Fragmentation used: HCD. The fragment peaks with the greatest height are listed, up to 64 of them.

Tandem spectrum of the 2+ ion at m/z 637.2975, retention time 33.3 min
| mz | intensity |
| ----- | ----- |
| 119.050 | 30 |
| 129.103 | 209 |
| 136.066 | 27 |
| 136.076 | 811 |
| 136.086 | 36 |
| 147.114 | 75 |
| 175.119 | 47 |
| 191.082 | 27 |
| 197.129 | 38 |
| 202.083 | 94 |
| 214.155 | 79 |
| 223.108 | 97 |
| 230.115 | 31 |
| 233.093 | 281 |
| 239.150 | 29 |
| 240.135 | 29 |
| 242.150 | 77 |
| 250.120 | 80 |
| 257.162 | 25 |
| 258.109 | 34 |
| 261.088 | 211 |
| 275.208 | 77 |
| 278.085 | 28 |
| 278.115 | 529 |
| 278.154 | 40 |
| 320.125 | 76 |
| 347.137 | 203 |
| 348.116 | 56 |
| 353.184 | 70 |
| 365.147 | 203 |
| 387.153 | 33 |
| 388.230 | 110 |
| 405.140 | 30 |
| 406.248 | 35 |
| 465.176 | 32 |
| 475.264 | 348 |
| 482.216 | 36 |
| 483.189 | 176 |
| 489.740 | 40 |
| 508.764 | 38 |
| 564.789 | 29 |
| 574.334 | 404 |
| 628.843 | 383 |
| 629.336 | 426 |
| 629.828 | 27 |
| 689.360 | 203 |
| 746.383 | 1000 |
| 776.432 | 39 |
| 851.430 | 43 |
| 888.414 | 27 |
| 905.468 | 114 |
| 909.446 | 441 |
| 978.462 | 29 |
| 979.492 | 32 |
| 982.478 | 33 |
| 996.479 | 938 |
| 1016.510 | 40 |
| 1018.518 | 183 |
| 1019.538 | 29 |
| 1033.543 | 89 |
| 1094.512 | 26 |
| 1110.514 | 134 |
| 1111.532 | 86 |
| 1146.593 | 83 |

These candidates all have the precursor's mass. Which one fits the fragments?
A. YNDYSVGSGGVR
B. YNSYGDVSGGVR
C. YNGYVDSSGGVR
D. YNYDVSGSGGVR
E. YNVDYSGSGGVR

YNSYGDVSGGVR, candidate B. Number of matched b and y ions: 6 for A, 11 for B, 6 for C, 6 for D and 6 for E.

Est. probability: 0.99
Explained peaks: 175.12 y1 +R; 388.23 y4 +GGV; 475.26 y5 +S; 574.33 y6 +V; 689.36 y7 +D; 746.38 y8 +G; 909.45 y9 +Y; 996.48 y10 +S; 1110.51 y11 +N; 278.12 b2 +YN; 365.15 b3 +S; 257.16 y2-NH3; 978.46 y10-H2O; 489.74 y10-H2O++; 261.09 b2-NH3; 347.14 b3-H2O; 250.12 a2; 202.08 int. NS; 136.08 immonium Y